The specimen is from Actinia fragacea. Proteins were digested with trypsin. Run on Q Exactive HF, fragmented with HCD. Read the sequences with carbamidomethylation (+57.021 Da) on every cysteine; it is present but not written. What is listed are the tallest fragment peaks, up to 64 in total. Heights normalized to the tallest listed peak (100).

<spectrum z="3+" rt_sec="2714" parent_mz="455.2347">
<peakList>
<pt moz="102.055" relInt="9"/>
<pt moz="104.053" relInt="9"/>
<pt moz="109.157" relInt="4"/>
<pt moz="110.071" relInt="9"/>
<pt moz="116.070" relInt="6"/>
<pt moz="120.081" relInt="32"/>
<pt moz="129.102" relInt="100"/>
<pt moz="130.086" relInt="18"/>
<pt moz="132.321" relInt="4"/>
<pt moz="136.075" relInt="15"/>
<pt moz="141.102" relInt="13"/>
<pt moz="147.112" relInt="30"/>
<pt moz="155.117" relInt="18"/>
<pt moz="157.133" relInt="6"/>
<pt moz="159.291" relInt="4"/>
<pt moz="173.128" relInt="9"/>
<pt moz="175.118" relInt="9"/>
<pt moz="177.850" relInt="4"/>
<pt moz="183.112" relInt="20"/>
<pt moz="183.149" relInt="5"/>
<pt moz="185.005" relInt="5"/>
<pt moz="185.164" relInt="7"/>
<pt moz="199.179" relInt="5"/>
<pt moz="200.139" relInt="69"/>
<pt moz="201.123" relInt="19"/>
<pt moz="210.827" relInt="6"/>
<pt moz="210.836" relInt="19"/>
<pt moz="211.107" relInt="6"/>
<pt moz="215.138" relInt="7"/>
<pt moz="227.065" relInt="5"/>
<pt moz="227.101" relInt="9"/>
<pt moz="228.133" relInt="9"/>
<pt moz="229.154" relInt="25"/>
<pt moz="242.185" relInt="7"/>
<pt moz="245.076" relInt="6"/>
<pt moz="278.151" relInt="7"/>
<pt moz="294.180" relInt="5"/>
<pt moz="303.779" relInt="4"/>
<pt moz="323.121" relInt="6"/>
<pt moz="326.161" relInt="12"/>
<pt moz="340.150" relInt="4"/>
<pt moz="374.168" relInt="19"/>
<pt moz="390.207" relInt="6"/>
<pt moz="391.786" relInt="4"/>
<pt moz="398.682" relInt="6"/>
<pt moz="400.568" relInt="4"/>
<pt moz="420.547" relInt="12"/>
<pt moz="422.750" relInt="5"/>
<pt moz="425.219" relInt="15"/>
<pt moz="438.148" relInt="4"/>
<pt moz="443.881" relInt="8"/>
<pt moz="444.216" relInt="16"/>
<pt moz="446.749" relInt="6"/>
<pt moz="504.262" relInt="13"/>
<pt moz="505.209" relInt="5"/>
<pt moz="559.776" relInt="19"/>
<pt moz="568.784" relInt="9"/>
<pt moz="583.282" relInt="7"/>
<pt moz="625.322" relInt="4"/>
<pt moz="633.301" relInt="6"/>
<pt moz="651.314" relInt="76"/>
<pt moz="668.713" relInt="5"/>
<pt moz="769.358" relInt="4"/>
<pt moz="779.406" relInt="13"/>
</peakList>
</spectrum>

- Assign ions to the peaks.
  147.112 y1+
278.151 y2+
425.219 y3+
651.314 y5+
326.161 y5++
779.406 y6+
390.207 y6++
446.749 y7++
504.262 y8++
568.784 y9++
625.322 y10++
228.133 b2+
129.102 y1-H2O+
130.086 y1-NH3+
633.301 y5-H2O+
559.776 y9-H2O++
211.107 b2-NH3+
340.150 b3-NH3+
200.139 a2+
227.065 int(ED-H2O)
227.101 int(PE)
242.185 int(LK)
245.076 int(ED)
374.168 int(PEF)
505.209 int(PEFM)
102.055 imm(E)
104.053 imm(M)
120.081 imm(F)

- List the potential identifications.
  NIEDLKPEFMK - 99%

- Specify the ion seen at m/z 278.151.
  m/z 278.151 is labelled y2+, which refers to the last 2 residues (MK), charge 1+.